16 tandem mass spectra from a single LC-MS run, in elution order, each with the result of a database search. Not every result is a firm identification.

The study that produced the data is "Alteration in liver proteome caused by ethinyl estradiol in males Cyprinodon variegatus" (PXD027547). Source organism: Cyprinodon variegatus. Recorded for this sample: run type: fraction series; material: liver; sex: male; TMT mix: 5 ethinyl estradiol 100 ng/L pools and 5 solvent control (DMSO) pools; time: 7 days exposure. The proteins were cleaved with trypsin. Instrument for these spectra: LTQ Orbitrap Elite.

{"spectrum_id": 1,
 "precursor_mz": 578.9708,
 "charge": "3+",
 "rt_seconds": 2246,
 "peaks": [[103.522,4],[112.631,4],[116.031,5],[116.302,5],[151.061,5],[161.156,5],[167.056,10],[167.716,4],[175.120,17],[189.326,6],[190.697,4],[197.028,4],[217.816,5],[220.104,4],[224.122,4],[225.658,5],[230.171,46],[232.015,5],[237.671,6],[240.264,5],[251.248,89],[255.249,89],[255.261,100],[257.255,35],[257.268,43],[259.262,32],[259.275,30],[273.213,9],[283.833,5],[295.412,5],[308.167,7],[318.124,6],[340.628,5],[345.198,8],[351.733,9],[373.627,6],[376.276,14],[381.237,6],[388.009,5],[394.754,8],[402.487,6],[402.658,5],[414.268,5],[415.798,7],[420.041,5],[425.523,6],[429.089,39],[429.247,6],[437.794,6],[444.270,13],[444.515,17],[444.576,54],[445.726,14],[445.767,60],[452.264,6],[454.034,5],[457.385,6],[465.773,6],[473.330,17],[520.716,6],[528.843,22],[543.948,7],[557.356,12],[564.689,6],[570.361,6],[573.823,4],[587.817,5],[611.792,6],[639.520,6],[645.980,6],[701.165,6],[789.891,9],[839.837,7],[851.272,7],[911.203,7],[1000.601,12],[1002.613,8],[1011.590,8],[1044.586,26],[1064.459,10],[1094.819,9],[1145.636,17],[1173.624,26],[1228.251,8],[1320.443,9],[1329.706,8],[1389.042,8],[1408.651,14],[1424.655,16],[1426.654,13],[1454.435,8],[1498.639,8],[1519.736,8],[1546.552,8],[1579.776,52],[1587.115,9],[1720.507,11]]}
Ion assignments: 175.120: y_1+ +R, 345.198: b_1+ +[TMT6plex]-D, 351.733: b_2++ +K[TMT6plex], 465.773: b_4++ +NN, 1044.586: b_5+ +N, 1173.624: b_6+ +E, 318.124: y_2-NH3+, 1145.636: a_6+, 230.171: whole tag
First choice: [TMT6plex]-DK[TMT6plex]NNNEVQC[Carbamidomethyl]R (low)

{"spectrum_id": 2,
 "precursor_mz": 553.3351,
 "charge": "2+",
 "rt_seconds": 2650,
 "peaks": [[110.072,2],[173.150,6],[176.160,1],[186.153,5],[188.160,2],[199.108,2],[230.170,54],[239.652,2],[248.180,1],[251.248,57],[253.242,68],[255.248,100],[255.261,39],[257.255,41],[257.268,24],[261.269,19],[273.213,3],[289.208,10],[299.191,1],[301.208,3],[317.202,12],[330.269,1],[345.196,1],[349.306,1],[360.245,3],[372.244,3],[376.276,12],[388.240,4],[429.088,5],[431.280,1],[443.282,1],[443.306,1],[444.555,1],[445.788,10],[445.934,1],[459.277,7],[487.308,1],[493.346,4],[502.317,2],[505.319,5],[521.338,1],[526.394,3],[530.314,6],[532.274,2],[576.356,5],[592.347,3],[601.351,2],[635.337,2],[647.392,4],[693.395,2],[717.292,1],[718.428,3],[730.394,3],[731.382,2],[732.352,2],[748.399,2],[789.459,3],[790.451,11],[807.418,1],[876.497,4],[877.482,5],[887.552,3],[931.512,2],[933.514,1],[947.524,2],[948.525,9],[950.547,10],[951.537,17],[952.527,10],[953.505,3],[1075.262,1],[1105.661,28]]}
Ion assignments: 376.276: y_1+ +K[TMT6plex], 505.319: y_2+ +E, 576.356: y_3+ +A, 647.392: y_4+ +A, 718.428: y_5+ +A, 317.202: b_1+ +[TMT6plex]-S, 388.240: b_2+ +A, 459.277: b_3+ +A, 530.314: b_4+ +A, 601.351: b_5+ +A, 730.394: b_6+ +E, 487.308: y_2-H2O+, 289.208: a_1+, 360.245: a_2+, 431.280: a_3+, 502.317: a_4+, 1105.661: precursor+, 230.170: whole tag
First choice: [TMT6plex]-SAAAAEK[TMT6plex] (high)
Molecular formula: C42[13C]8H86N10[15N]2O15; Calculated monoisotopic mass: 1104.6545 Da; Intensity explained: 24%; Protein's organism: Cyprinodon variegatus; Residues whose order the peaks leave open: none

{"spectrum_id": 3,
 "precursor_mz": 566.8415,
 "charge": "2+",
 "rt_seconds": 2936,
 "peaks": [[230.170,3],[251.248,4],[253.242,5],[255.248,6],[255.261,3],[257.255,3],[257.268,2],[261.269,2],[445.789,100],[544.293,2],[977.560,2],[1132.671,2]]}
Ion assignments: 544.293: b_4+, 1132.671: precursor+, 230.170: whole tag
First choice: [TMT6plex]-GGEAVNK[TMT6plex] (low)

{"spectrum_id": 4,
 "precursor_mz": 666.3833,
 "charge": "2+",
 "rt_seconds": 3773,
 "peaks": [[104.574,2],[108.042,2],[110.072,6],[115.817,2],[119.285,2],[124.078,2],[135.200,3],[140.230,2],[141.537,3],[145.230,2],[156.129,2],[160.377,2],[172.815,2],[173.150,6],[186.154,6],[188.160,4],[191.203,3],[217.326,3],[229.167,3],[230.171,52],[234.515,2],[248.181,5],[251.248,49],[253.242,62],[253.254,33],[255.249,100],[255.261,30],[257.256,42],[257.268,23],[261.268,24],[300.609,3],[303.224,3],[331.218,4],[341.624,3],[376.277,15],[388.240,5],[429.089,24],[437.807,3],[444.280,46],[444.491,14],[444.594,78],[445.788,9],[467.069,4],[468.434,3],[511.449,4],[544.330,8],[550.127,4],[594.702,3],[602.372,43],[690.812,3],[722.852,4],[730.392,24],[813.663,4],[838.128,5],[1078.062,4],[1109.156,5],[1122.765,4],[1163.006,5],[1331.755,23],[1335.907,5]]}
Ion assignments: 376.277: y_1+ +K[TMT6plex], 602.372: y_3+ +PE, 331.218: b_1+ +[TMT6plex]-T, 388.240: b_2+ +G, 544.330: b_4+ +VG, 730.392: b_6+ +AD, 303.224: a_1+, 1331.755: precursor+, 230.171: whole tag
First choice: [TMT6plex]-TGVGADPEK[TMT6plex] (low)

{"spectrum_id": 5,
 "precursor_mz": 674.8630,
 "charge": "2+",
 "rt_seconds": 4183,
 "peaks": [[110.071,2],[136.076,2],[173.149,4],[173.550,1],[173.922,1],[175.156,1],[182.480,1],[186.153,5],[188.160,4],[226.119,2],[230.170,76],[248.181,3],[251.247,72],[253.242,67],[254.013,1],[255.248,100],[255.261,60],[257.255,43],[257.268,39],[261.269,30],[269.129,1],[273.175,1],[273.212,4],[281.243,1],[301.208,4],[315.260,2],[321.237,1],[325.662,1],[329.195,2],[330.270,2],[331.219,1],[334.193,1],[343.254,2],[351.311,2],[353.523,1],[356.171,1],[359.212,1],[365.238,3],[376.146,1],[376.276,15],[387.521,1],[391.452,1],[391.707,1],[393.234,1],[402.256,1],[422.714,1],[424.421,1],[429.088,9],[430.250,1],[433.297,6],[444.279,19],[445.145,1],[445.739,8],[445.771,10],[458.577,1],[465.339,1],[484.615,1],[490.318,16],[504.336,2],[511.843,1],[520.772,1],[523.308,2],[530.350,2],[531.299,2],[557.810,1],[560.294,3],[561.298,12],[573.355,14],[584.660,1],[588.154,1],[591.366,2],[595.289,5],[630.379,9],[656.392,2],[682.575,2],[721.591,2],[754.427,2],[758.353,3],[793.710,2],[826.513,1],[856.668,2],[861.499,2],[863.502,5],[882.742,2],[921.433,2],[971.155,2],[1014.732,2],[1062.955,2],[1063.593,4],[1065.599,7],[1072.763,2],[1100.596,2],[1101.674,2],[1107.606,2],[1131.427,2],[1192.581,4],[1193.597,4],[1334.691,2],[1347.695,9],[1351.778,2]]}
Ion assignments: 376.276: y_1+ +K[TMT6plex], 504.336: y_2+ +Q, 591.366: y_3+ +S, 754.427: y_4+ +Y, 393.234: b_1+ +[TMT6plex]-Y, 595.289: b_3+ +SD, 758.353: b_4+ +Y, 573.355: y_3-H2O+, 365.238: a_1+, 136.076: imm(Y), 230.170: whole tag
First choice: [TMT6plex]-YSDYSQK[TMT6plex] (low)

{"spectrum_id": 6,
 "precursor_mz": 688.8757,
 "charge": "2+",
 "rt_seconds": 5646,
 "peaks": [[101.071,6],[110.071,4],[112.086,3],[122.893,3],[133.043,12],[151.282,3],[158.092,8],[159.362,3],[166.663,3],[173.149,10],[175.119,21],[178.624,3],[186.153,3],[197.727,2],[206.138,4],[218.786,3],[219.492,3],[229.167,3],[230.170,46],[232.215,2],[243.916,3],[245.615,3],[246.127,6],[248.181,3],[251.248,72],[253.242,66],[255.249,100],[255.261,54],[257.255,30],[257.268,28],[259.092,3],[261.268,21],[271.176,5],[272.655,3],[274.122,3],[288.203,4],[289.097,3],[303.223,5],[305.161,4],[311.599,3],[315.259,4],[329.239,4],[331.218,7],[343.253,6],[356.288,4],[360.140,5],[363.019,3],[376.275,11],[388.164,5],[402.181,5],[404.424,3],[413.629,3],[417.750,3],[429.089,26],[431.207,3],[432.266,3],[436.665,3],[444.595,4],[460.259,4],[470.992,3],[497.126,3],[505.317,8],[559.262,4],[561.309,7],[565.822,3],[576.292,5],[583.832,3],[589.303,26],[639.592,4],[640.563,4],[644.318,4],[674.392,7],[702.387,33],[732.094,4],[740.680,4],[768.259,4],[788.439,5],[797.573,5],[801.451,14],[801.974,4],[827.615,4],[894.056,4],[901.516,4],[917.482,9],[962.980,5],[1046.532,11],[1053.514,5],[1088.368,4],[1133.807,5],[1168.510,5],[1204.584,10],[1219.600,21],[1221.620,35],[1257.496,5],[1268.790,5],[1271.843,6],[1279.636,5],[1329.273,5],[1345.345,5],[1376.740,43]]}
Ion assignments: 175.119: y_1+ +R, 288.203: y_2+ +I, 576.292: y_4+ +QC[Carbamidomethyl], 788.439: y_6+ +LV, 917.482: y_7+ +E, 1046.532: y_8+ +E, 331.218: b_1+ +[TMT6plex]-T, 460.259: b_2+ +E, 589.303: b_3+ +E, 702.387: b_4+ +L, 801.451: b_5+ +V, 158.092: y_1-NH3+, 271.176: y_2-NH3+, 431.207: y_3-NH3+, 559.262: y_4-NH3+, 303.223: a_1+, 432.266: a_2+, 561.309: a_3+, 674.392: a_4+, 1376.740: precursor+, 101.071: imm(Q), 112.086: imm(R-NH3), 133.043: imm(C(cam)), 230.170: whole tag
First choice: [TMT6plex]-TEELVQC[Carbamidomethyl]IR (high)
Molecular formula: C55[13C]4H102N15[15N]O19S; Calculated monoisotopic mass: 1375.7332 Da; Intensity explained: 29%; Protein's organism: Cyprinodon variegatus; Residues whose order the peaks leave open: Q6-C7

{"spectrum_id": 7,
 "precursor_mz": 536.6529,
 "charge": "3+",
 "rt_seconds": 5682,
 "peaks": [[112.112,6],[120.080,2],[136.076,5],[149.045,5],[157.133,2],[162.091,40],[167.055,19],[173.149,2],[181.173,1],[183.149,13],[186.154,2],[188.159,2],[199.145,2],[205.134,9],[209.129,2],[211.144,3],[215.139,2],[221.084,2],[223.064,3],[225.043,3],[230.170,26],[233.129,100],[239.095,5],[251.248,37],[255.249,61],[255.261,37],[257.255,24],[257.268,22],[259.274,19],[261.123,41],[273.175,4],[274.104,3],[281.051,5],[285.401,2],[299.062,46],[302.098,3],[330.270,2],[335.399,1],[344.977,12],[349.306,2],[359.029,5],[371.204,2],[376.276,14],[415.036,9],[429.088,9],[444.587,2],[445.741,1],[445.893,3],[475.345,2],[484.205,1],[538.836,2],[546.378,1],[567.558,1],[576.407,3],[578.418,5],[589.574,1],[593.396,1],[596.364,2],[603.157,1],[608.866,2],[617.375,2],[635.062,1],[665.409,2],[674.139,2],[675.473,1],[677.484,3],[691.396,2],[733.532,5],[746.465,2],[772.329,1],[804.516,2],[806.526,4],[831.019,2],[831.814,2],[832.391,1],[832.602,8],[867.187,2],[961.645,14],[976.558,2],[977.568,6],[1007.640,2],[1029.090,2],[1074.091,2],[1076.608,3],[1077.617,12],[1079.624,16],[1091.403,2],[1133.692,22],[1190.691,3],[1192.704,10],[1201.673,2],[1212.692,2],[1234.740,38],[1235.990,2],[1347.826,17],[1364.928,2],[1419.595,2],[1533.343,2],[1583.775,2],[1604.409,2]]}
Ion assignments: none
First choice: unassigned

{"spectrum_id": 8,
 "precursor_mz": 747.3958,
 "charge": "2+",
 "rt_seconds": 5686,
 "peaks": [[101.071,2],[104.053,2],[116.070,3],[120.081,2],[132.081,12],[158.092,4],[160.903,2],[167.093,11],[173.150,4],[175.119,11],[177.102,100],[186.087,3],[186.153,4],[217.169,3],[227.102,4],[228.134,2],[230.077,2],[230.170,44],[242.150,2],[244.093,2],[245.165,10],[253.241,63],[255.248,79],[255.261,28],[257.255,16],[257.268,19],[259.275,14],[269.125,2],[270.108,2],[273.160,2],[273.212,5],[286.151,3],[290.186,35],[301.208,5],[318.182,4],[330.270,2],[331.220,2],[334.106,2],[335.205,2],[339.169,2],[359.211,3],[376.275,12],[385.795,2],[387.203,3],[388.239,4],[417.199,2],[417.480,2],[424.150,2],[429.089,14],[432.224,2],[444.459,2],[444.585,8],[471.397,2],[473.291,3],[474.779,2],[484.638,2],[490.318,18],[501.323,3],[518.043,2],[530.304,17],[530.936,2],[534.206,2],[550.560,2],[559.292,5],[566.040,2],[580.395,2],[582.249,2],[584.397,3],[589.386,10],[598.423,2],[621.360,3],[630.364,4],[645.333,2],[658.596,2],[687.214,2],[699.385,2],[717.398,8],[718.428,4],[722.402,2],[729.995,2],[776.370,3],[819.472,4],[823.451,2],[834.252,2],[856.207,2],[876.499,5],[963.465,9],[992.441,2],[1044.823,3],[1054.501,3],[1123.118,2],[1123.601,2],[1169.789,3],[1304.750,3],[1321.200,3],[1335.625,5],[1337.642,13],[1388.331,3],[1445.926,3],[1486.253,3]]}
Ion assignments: none
First choice: not identified

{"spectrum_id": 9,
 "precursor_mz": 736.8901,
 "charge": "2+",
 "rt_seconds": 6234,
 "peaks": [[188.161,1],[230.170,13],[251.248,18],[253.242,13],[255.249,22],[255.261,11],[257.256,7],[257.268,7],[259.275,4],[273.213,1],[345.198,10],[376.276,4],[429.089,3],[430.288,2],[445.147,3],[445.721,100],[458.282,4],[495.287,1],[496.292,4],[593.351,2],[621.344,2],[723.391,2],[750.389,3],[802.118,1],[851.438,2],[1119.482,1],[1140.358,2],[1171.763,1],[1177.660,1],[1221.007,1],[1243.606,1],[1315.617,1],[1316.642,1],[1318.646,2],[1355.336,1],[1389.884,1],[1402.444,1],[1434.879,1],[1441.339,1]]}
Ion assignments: 376.276: y_1+ +K[TMT6plex], 723.391: y_4+ +TMD, 345.198: b_1+ +[TMT6plex]-D, 458.282: b_2+ +L, 621.344: b_3+ +Y, 750.389: b_4+ +E, 851.438: b_5+ +T, 430.288: a_2+, 593.351: a_3+, 230.170: whole tag
First choice: [TMT6plex]-DLYETMDK[TMT6plex] (high)
Molecular formula: C59[13C]8H107N11[15N]2O21S; Calculated monoisotopic mass: 1471.7634 Da; Intensity explained: 17%; Protein's organism: Cyprinodon variegatus; Residues whose order the peaks leave open: M6-D7

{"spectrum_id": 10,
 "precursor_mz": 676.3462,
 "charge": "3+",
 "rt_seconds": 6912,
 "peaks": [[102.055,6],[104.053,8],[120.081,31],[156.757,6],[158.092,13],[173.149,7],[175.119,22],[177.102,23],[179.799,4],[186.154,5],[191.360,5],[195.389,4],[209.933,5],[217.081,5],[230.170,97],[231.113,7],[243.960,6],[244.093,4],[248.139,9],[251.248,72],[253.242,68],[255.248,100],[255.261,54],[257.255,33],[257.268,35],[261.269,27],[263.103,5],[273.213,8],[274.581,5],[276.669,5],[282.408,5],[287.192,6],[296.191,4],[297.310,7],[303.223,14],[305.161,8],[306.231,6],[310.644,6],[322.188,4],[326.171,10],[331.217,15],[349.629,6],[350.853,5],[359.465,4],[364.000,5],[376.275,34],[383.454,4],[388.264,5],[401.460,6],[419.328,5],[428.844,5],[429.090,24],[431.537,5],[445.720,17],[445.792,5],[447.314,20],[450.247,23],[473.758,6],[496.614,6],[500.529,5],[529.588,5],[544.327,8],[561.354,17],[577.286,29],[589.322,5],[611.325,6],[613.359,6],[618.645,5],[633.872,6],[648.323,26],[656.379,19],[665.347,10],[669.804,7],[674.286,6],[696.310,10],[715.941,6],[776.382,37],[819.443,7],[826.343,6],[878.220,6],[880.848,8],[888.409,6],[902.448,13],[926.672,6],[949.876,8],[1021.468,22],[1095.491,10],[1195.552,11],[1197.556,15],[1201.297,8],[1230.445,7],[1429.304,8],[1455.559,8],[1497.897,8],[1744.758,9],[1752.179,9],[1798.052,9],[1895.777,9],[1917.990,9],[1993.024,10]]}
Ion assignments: 376.275: y_1+ +K[TMT6plex], 447.314: y_2+ +A, 561.354: y_3+ +N, 819.443: y_5+ +EE, 577.286: b_3+ +[TMT6plex]-MSE, 648.323: b_4+ +A, 776.382: b_5+ +Q, 1095.491: b_8+ +FDG, 544.327: y_3-NH3+, 102.055: imm(E), 104.053: imm(M), 120.081: imm(F), 230.170: whole tag
First choice: [TMT6plex]-MSEAQFDGLEENAK[TMT6plex] (high)
Molecular formula: C81[13C]8H141N19[15N]2O30S; Calculated monoisotopic mass: 2026.0083 Da; Intensity explained: 24%; Protein's organism: Cyprinodon variegatus; Residues whose order the peaks leave open: M1-E3, F6-G8

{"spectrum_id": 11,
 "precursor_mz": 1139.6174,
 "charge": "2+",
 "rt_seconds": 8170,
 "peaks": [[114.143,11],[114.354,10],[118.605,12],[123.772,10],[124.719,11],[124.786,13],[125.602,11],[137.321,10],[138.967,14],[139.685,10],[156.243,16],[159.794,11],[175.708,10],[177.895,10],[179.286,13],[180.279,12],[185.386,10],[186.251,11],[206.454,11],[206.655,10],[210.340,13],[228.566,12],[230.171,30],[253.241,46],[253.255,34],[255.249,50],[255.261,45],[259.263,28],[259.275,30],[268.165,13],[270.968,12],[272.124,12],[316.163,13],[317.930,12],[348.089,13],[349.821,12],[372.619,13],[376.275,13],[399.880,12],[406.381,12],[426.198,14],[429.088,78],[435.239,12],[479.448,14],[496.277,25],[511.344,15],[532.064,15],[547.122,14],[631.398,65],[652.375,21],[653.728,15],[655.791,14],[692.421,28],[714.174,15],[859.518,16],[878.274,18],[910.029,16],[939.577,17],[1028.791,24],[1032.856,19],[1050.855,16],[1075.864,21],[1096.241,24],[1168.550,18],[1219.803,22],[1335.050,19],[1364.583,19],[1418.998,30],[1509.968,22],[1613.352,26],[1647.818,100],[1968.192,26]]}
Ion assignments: none
First choice: no peptide assigned

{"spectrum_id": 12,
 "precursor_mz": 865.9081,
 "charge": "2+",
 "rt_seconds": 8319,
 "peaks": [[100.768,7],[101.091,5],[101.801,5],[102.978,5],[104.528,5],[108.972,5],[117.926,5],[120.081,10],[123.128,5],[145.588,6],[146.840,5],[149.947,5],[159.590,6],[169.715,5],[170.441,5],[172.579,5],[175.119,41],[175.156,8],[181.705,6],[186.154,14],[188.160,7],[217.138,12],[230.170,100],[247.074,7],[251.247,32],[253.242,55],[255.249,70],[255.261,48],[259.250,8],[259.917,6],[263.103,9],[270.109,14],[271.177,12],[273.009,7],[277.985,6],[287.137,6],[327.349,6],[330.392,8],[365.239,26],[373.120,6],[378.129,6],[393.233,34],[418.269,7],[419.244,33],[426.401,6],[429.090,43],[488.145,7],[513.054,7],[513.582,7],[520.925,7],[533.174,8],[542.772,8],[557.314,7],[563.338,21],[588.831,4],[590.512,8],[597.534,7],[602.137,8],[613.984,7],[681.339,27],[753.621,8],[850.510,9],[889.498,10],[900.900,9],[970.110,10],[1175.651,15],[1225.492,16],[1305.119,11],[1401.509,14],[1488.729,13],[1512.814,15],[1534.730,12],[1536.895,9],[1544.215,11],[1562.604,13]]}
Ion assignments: 175.119: y_1+ +R, 419.244: y_3+ +MI, 681.339: y_5+ +FD, 1225.492: y_10+, 393.233: b_1+ +[TMT6plex]-Y, 563.338: b_3+ +LG, 271.177: y_2-NH3+, 365.239: a_1+, 270.109: int. GPD, 373.120: int. PDC[Carbamidomethyl], 378.129: int. DFD, 488.145: int. PDC[Carbamidomethyl]D, 120.081: imm(F), 230.170: whole tag
First choice: [TMT6plex]-YLGPDC[Carbamidomethyl]DFDMIR (moderate)

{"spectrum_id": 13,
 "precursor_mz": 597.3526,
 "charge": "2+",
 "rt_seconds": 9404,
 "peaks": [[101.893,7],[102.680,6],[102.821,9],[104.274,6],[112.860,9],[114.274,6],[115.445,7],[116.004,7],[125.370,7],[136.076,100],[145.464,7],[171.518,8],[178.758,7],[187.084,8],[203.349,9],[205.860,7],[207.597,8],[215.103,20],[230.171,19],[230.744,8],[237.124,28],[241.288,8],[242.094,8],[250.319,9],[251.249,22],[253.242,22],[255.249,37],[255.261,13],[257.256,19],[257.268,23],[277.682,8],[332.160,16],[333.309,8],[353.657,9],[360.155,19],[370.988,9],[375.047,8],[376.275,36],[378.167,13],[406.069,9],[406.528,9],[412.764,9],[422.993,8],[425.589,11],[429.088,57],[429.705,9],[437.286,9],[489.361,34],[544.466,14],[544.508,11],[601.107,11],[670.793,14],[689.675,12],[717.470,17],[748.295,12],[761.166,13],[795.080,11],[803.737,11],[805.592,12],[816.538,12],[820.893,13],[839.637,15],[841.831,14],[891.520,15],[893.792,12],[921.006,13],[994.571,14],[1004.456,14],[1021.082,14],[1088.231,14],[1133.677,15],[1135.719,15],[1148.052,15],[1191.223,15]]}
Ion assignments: 376.275: y_1+ +K[TMT6plex], 489.361: y_2+ +L, 717.470: y_4+ +DI, 816.538: y_5+ +V, 215.103: b_2+ +[Acetyl]-AT, 378.167: b_3+ +Y, 360.155: b_3-H2O+, 136.076: imm(Y), 230.171: whole tag
First choice: [Acetyl]-ATYVDILK[TMT6plex] (moderate)

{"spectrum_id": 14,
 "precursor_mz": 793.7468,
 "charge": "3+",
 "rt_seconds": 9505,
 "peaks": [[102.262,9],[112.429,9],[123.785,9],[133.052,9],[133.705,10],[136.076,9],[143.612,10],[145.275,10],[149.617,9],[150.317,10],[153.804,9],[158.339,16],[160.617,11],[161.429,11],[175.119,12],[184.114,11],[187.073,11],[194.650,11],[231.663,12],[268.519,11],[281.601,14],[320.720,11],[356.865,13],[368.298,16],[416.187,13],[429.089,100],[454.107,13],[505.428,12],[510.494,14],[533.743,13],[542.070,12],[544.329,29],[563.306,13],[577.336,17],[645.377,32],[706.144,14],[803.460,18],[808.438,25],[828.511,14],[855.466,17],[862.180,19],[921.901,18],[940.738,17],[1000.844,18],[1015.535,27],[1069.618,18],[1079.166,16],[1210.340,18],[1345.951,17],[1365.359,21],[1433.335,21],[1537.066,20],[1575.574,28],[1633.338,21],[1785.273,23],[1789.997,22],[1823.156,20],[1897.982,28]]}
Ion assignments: 175.119: y_1+ +R, 803.460: y_7+, 1015.535: y_9+ +PD, 544.329: b_3+ +[TMT6plex]-SIN, 645.377: b_4+ +T, 808.438: b_5+ +Y, 136.076: imm(Y)
First choice: [TMT6plex]-SINTYGEAADIPDVTSDLLR (high)
Molecular formula: C100[13C]4H168N25[15N]O37; Calculated monoisotopic mass: 2378.2168 Da; Intensity explained: 15%; Protein's organism: Cyprinodon variegatus; Residues whose order the peaks leave open: S1-N3, G6-I11, P12-D13, V14-L19

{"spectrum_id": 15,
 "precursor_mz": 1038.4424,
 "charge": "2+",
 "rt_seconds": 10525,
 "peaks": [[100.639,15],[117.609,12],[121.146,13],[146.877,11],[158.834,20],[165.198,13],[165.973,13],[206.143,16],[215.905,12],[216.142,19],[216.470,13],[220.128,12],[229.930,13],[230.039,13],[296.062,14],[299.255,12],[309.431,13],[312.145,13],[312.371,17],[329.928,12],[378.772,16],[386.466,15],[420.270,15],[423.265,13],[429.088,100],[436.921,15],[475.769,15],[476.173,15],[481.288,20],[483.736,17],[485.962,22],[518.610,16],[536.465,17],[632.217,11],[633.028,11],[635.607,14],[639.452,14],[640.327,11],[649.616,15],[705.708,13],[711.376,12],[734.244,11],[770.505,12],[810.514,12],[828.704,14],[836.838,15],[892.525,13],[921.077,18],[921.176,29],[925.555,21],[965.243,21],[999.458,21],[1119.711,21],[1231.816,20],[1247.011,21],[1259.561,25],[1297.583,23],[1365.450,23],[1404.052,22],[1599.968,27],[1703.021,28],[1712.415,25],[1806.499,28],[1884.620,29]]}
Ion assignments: none
First choice: unidentified

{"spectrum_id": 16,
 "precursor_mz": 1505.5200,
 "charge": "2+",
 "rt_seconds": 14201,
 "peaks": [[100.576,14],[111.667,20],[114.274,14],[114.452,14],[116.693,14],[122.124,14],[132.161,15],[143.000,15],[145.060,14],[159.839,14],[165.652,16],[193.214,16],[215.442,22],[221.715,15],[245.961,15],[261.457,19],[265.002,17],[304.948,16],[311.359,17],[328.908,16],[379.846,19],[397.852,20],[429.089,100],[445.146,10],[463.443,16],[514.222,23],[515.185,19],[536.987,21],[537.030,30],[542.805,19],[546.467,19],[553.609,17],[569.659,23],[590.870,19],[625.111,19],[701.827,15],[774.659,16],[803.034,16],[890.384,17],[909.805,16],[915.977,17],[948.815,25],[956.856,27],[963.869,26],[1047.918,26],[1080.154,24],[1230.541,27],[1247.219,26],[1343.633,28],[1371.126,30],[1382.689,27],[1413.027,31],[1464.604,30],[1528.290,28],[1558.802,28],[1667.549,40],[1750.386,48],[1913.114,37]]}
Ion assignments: none
First choice: no peptide assigned